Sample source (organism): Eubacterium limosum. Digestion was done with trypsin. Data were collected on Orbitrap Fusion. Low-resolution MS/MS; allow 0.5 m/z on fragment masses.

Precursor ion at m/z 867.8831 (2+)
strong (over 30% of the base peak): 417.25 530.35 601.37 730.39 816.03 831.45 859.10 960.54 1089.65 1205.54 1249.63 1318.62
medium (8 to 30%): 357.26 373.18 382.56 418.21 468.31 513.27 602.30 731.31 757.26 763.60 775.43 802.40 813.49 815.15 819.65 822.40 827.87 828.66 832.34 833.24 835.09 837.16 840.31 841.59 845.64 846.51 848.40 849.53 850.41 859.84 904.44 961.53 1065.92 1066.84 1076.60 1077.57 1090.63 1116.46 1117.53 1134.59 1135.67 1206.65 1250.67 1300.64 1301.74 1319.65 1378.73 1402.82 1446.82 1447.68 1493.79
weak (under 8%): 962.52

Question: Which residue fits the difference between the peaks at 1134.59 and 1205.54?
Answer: For a gap of 70.95, the match is alanine (A), with residue mass 71.04.

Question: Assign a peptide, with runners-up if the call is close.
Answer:
* IGADEC[Carbamidomethyl]EETEAIQNR | very high, 99%

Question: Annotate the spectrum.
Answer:
  417.25 y3
  530.35 y4
  601.37 y5
  730.39 y6
  831.45 y7
  960.54 y8
  1089.65 y9
  1249.63 y10
  1378.73 y11
  1493.79 y12
  357.26 b4
  775.43 b7
  904.44 b8
  1134.59 b10
  1205.54 b11
  1318.62 b12
  813.49 y7-18
  468.31 b5-18
  757.26 b7-18
  1116.46 b10-18
  1300.64 b12-18
  859.10 parent-18^2+
  418.21 y3 iso1
  602.30 y5 iso1
  731.31 y6 iso1
  832.34 y7 iso1
  961.53 y8 iso1
  1090.63 y9 iso1
  1117.53 b10-18 iso1
  1135.67 b10 iso1
  1206.65 b11 iso1
  1250.67 y10 iso1
  1301.74 b12-18 iso1
  1319.65 b12 iso1

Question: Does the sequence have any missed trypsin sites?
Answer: None were missed.

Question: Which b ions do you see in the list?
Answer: b4, b7, b8, b10, b11 and b12.

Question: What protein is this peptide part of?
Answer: Alpha-amylase (PTZ04_00030, A0ABT5UI82), residues 107 to 121 (other genes whose proteins hold it: 1).